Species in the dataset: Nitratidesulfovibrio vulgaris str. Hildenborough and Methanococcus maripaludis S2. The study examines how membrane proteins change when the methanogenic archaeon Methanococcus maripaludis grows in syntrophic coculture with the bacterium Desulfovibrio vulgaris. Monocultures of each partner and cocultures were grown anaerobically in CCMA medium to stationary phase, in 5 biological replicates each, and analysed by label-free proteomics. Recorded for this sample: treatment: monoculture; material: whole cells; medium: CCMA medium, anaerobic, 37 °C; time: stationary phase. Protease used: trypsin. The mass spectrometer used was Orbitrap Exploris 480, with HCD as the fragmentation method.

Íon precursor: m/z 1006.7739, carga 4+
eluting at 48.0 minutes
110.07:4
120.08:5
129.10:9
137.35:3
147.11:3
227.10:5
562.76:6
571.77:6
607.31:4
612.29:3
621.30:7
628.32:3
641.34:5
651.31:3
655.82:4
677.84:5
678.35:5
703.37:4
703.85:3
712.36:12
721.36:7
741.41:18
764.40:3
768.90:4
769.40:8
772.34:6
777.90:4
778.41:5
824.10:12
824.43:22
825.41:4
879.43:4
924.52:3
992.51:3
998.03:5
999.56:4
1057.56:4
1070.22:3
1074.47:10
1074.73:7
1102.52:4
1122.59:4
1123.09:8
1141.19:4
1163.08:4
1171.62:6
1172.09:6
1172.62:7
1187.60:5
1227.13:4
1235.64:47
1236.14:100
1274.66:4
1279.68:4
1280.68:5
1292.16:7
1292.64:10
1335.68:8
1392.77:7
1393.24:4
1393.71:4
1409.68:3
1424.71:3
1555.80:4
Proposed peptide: EYKHPAGLMDVLSIPEMDETYLVLFDESGRISLKK (prob. 0.90)
Molecular formula: C181H287N43O56S2; Theoretical neutral mass: 4023.0373 Da; Error: +7.2 ppm; Bond coverage: 10 of 34; Source protein: Small ribosomal subunit protein eS4 (rps4e, P62428); Organism: Methanococcus maripaludis; Order taken from the database: E1-D10, P15-E16, M17-D18, E19-V23, F25-K34
Peak annotations:
  110.07 immonium H
  120.08 immonium F
  129.10 y1-H2O
  147.11 y1
  562.76 b10-H2O++
  571.77 b10++
  612.29 b11-H2O++
  621.30 b11++
  677.84 b12++
  678.35 b12++ M+1
  712.36 b13-H2O++
  721.36 b13++
  768.90 b14-H2O++
  769.40 b14-NH3++
  777.90 b14++
  778.41 b14++ M+1
  824.10 y21+++
  879.43 b8-NH3
  999.56 y17++
  1122.59 y19++
  1123.09 y19++ M+1
  1227.13 y21-NH3++
  1235.64 y21++
  1236.14 y21++ M+1
  1279.68 y11
  1280.68 y11 M+1
  1292.16 y22++
  1335.68 y23++
  1392.77 y12
  1424.71 b13-NH3
  1555.80 y27-H2O++